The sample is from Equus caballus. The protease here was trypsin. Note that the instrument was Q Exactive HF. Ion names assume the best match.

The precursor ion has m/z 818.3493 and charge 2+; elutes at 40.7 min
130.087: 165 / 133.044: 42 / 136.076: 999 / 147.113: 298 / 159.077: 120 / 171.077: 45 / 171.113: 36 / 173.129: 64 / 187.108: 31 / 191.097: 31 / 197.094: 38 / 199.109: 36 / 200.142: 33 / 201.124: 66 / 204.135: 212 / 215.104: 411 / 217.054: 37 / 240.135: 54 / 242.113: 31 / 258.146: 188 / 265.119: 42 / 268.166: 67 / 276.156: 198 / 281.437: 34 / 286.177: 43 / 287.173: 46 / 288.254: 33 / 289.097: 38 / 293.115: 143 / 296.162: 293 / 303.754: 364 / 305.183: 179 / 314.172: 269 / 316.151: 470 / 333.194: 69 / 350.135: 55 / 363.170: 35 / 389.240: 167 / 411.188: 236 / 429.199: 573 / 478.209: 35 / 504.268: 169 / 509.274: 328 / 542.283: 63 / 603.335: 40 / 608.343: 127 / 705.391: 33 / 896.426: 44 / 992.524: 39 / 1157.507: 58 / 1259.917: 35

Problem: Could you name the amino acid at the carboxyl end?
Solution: That is lysine (K).

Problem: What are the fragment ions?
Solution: 147.11 y1 +K, 204.14 y2 +G, 305.18 y3 +T, 509.27 y5 +GF, 608.34 y6 +V, 896.43 y8 +C(cam)Q, 1157.51 y10 +C(cam)T, 350.14 b3 +DAY, 130.09 y1-NH3, 187.11 y2-NH3, 287.17 y3-H2O, 159.08 a2, 363.17 internal GFTG, 133.04 immonium C(cam), 136.08 immonium Y

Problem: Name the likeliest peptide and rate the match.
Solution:
1) DAYEC(cam)TC(cam)QVGFTGK (confidence 0.99)